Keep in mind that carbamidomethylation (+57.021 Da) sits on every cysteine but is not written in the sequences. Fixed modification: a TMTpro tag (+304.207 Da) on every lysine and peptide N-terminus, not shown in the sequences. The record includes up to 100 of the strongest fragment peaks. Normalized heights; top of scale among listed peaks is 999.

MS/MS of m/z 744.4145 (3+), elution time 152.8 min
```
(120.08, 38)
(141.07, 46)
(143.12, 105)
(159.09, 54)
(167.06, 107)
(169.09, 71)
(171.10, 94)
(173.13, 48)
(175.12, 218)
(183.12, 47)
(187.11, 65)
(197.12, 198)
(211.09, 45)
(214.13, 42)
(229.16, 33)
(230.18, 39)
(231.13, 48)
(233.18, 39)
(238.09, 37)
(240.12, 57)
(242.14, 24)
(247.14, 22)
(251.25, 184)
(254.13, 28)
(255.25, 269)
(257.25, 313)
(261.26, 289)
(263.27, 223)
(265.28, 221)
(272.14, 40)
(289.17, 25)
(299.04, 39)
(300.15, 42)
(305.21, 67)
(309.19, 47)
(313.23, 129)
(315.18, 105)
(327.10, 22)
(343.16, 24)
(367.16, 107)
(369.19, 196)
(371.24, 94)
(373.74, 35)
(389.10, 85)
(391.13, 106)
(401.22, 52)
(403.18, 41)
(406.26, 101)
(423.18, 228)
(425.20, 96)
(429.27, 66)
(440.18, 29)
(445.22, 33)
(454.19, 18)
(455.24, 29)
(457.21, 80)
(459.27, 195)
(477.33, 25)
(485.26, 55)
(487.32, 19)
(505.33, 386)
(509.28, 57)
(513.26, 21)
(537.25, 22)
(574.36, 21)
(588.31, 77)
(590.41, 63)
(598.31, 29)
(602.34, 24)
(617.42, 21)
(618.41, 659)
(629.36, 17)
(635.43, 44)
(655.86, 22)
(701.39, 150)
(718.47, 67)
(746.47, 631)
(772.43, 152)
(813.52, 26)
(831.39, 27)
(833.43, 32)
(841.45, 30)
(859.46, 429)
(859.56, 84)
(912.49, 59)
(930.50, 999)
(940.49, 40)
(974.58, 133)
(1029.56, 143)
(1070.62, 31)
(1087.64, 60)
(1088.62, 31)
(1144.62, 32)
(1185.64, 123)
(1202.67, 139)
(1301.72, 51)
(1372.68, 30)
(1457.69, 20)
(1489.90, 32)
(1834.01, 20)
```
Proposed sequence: TVLQIDNNVASALEGINR - almost certain, 99%
PTMs: only the fixed ones
Calculated monoisotopic mass: 2230.2242 Da
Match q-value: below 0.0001
Protein match: Mitochondrial import receptor subunit TOM34 (Tomm34, A0A3L7HDR5)
Position in protein: 110-127
Species: Cricetulus griseus
Observed mass: 2230.222 Da
Residues whose order the peaks leave open: G15-N17
Interpreted peaks: 175.12: y1, 272.14: y2-NH3, 300.15: int(LEG), 305.21: intact tag, 343.16: int(IDN), 406.26: b1, 459.27: y4, 477.33: a2, 487.32: b2-H2O, 505.33: b2, 588.31: y5, 590.41: a3, 618.41: b3, 701.39: y6, 718.47: a4, 746.47: b4, 772.43: y7, 841.45: y8-H2O, 859.46: y8, 859.56: b5, 912.49: y9-H2O, 930.50: y9, 974.58: b6, 1029.56: y10, 1070.62: b7-H2O, 1088.62: b7, 1185.64: b8-NH3, 1202.67: b8, 1301.72: b9, 1372.68: y13

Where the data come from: The sample was taken from Cricetulus griseus. The sample: run type: fraction series; strain: CHO-K1 GS; material: cells; extract: tryptic peptides, high pH reversed-phase fraction; fraction: fraction 3. The proteins were cleaved with trypsin. The data come from timsTOF Pro.